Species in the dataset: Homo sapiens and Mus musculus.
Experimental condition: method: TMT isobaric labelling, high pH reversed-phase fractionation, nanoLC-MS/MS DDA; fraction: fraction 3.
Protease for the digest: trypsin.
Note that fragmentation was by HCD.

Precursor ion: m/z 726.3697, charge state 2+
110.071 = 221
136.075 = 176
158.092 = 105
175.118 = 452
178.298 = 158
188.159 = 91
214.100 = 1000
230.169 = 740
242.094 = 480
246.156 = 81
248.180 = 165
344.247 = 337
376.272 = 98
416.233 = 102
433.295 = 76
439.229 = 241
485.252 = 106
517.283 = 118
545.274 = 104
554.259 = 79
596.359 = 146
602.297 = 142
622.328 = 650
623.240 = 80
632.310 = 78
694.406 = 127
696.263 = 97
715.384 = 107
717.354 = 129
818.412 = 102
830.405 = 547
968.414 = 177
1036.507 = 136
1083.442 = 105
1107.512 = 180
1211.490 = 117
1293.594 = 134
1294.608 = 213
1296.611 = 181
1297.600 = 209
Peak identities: 175.118: y1 | 246.156: y2 | 622.328: y6 | 1036.507: y10 | 416.233: b2 | 545.274: b3 | 602.297: b4 | 715.384: b5 | 830.405: b6 | 1107.512: b9 | 158.092: y1-NH3 | 517.283: a3 | 717.354: p-H2O^2 | 136.075: imm(Y) | 230.169: intact tag
Best candidate: (tmt)-GEEGLDYGGVAR
ID confidence: 0.99
Mods: a TMT 6/10/11-plex tag on the N-terminus; Elemental formula: C59[13C]4H99N16[15N]O22; Monoisotopic mass: 1450.7255 Da; Mass error: -0.5 ppm; Share of listed intensity explained: 44%; Backbone bonds with an ion: 8 of 11; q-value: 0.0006